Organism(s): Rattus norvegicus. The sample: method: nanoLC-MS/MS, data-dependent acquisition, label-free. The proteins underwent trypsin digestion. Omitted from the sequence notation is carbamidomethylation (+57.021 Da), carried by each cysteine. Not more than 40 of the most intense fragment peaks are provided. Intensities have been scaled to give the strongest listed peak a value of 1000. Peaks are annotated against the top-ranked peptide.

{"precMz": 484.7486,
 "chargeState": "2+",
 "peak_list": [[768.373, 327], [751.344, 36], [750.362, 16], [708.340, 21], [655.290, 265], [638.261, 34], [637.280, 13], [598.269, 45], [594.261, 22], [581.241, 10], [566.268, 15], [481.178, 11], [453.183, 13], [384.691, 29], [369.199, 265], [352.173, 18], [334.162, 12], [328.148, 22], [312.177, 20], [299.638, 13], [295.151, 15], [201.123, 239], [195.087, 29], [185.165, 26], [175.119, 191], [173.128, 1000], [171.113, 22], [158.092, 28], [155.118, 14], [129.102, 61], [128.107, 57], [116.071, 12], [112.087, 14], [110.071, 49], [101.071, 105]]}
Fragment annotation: y1 = 175.119 | y2 = 312.177 | y3 = 369.199 | y5 = 598.269 | y5++ = 299.638 | y6 = 655.290 | y6++ = 328.148 | y7 = 768.373 | y7++ = 384.691 | b2 = 201.123 | y1-NH3 = 158.092 | y2-NH3 = 295.151 | y3-NH3 = 352.173 | y5-NH3 = 581.241 | y6-H2O = 637.280 | y6-NH3 = 638.261 | y7-H2O = 750.362 | y7-NH3 = 751.344 | a2 = 173.128 | internal LG = 171.113 | internal GH = 195.087 | Imm-H = 110.071 | Imm-R-NH3 = 112.087
Candidate peptides: {"TVLGNDGHR": "secure"}
Molecular formula: C39H65N15O14; Error: -0.9 ppm; Bonds covered: 6 of 8; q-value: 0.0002; Neutral mass: 967.483 Da